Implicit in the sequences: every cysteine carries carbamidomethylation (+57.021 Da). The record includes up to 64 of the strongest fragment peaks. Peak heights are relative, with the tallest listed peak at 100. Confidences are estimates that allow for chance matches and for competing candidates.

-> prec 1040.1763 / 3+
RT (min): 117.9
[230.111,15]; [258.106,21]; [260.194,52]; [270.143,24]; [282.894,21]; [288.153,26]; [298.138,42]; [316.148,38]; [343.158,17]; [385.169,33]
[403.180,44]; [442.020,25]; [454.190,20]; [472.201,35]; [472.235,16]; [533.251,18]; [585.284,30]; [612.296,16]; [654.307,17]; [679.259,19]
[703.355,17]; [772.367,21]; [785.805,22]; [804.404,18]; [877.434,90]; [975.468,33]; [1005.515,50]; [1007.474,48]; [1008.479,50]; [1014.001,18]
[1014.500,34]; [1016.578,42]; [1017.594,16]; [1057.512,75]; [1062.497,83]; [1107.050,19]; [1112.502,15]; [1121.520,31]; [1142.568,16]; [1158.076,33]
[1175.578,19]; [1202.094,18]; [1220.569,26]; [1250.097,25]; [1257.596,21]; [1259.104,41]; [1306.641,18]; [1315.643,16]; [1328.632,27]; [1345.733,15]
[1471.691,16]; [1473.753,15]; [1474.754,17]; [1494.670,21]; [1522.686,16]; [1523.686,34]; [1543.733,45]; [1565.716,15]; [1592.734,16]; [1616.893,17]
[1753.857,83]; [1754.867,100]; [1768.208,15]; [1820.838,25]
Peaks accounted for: 260.194 = y2 +IK; 1005.515 = y8; 1142.568 = y9 +H; 1257.596 = y10 +D; 1328.632 = y11 +A; 1543.733 = y13 +SQ; 772.367 = y13++; 1753.857 = y15 +PI; 877.434 = y15++; 1014.001 = y18++ +SSV; 1057.512 = y19++ +S; 1107.050 = y20++ +V; 316.148 = b3 +DSI; 403.180 = b4 +S; 1250.097 = y23-NH3++; 1306.641 = y24-NH3++; 298.138 = b3-H2O; 385.169 = b4-H2O; 472.201 = b5-H2O; 585.284 = b6-H2O; 288.153 = a3; 230.111 = EQ-CO internal; 258.106 = EQ internal; 612.296 = PISQAD internal; 1014.500 = y18++ iso1; 1754.867 = y15 iso1
Potential peptides:
#1 DSISSLDSTVSSSVPISQADHPEQYEVIK - 90%
Mods: none | Molecular formula: C133H212N34O52 | Calculated monoisotopic mass: 3117.4990 Da | Intensity explained: 52% | Cleavages seen: 12 of 28 | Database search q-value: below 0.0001 | Species: Sparus aurata

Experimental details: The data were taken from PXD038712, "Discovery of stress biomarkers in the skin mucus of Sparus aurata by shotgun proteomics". Source species: Sparus aurata. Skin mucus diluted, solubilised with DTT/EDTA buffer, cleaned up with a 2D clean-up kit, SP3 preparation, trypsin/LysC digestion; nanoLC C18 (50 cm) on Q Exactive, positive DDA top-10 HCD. Digest: trypsin. Note that the instrument was Q Exactive.